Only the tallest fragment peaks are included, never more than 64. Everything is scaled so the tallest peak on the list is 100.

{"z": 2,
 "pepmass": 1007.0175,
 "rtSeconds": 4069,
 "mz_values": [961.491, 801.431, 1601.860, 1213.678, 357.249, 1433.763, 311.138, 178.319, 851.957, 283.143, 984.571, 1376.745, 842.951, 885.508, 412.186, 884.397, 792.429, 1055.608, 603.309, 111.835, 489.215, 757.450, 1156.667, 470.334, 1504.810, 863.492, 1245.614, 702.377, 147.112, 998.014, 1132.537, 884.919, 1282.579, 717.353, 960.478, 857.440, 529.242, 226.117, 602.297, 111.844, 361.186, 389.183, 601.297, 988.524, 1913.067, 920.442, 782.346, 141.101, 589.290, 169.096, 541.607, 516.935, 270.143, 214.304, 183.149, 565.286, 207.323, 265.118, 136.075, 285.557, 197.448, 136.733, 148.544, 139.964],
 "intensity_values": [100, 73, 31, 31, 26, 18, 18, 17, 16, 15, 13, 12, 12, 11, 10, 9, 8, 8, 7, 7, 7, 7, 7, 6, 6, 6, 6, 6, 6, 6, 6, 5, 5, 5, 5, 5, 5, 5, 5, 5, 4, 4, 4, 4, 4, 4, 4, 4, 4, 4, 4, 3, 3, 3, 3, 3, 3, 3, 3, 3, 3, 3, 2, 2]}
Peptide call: FYTPAGYGTAVQTGEIPIK, probability 0.99
Molecular formula: C94H141N21O28 | Calculated monoisotopic mass: 2012.0255 Da | Precursor mass error: -2.5 ppm | Explained intensity: 58% | Bonds covered: 14 of 18 | Neutral mass: 2012.020 Da
Peak labels: 801.431 -> y16++ | 1601.860 -> y16 | 1213.678 -> y12 | 357.249 -> y3 | 1433.763 -> y14 | 311.138 -> b2 | 851.957 -> y17++ | 283.143 -> a2 | 984.571 -> y9 | 1376.745 -> y13 | 842.951 -> y17-H2O++ | 885.508 -> y8 | 412.186 -> b3 | 792.429 -> y16-H2O++ | 1055.608 -> y10 | 757.450 -> y7 | 1156.667 -> y11 | 470.334 -> y4 | 1504.810 -> y15 | 147.112 -> y1 | 998.014 -> parent-H2O++ | 226.117 -> int PAG | 389.183 -> int PAGY | 782.346 -> b7-H2O | 141.101 -> int PA-CO | 169.096 -> int PA | 270.143 -> int TPA | 265.118 -> int YT | 136.075 -> immonium Y

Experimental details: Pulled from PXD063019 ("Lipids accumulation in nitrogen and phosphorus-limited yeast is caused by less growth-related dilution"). Species listed for the study: Yarrowia lipolytica and Rhodotorula toruloides. Sample conditions: strain: IFO0880; material: cells; method: label-free data-dependent acquisition, Orbitrap Fusion Lumos. The protease here was trypsin. Precursor fragmentation: HCD.